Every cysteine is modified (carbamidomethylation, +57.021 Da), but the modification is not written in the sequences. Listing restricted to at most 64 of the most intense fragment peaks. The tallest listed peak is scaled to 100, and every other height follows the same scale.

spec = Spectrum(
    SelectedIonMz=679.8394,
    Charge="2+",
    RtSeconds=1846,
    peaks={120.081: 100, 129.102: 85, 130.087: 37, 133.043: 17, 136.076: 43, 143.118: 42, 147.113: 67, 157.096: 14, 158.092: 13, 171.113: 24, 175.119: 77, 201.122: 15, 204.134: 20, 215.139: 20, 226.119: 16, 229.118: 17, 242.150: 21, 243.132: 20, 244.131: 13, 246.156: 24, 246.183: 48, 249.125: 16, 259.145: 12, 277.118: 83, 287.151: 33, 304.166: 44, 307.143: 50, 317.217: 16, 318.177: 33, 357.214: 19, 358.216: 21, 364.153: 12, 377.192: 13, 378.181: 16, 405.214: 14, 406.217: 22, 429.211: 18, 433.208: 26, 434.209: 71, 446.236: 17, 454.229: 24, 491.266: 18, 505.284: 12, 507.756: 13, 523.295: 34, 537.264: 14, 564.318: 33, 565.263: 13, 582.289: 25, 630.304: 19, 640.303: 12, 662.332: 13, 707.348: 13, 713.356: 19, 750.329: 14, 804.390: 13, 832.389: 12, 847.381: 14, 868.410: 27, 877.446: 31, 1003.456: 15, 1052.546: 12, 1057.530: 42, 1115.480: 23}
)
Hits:
1. VGTSHGITDLACK - very high, 99%
PTMs: only the fixed ones | Chemical formula: C56H95N17O20S | Matched intensity: 25% | Protein match: Methyltransferase like 27 (Mettl27, Q8BGM4) | Location: 16-28 | Precursor neutral mass: 1357.664 Da
Interpreted peaks: a(2) 129.102, y(1) 147.113, y(2) 307.143, y(1)-NH3 130.087, y(8) 877.446, b(9) 868.410, y(12)^2+ 630.304, y(4) 491.266, imm(C(cam)) 133.043, y(3) 378.181, b(2) 157.096, y(6) 707.348, y(9)^2+ 507.756, b(8)^2+ 377.192, b(11) 1052.546

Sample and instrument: Sampled organism(s): Mus musculus. Sample conditions: material: prostate; treatment: untreated; time: 8 weeks. The protein sample was treated with trypsin for digestion. Spectra were acquired by HCD fragmentation; the instrument was Q Exactive.